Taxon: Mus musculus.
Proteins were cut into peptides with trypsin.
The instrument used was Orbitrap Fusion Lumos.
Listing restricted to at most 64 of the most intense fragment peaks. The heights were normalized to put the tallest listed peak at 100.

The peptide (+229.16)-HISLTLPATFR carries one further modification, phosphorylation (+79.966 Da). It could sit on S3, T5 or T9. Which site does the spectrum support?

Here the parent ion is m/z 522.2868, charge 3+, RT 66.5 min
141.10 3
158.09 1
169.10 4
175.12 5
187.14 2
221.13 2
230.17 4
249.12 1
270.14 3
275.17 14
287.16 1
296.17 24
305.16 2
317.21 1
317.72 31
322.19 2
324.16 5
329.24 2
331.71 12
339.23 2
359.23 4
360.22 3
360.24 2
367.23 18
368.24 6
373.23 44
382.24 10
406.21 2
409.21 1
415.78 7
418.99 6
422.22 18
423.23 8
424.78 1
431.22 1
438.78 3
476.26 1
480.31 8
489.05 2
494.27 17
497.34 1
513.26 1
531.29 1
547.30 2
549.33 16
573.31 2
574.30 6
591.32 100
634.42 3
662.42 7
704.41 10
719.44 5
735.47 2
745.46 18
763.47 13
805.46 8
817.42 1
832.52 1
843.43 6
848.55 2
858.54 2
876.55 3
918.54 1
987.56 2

Answer: S3 ((+229.16)-HIS(+79.97)LTLPATFR). b(3)^2 at 324.16, y(7) at 805.46 and y(8) at 918.54: consistent with S3, not with T5. The ions y(5)^2 at 296.17, y(4) at 494.27 and y(5) at 591.32 fit S3 and not T9.

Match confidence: 99%
Matched peaks:
591.32  y(5)
296.17  y(5)^2
367.23  b(1)
422.22  b(5)-18^2
494.27  y(4)
549.33  b(3)-98
275.17  b(3)-98^2
763.47  b(5)-98
331.71  b(4)-98^2
704.41  y(6)
382.24  b(5)-98^2
423.23  y(3)
480.31  b(2)
805.46  y(7)
662.42  b(4)-98
843.43  b(5)-18
574.30  y(5)-17
175.12  y(1)
324.16  b(3)^2
230.17  whole tag
169.10  internal PA
876.55  b(6)-98
438.78  b(6)-98^2
270.14  internal PAT
141.10  internal PA-28
339.23  a(1)
305.16  y(2)-17
573.31  y(5)-18
322.19  y(2)
406.21  y(3)-17
221.13  internal TF-28
987.56  y(9)-98
918.54  y(8)
287.16  y(5)-18^2
476.26  y(4)-18
431.22  b(5)^2
158.09  y(1)-17
249.12  internal TF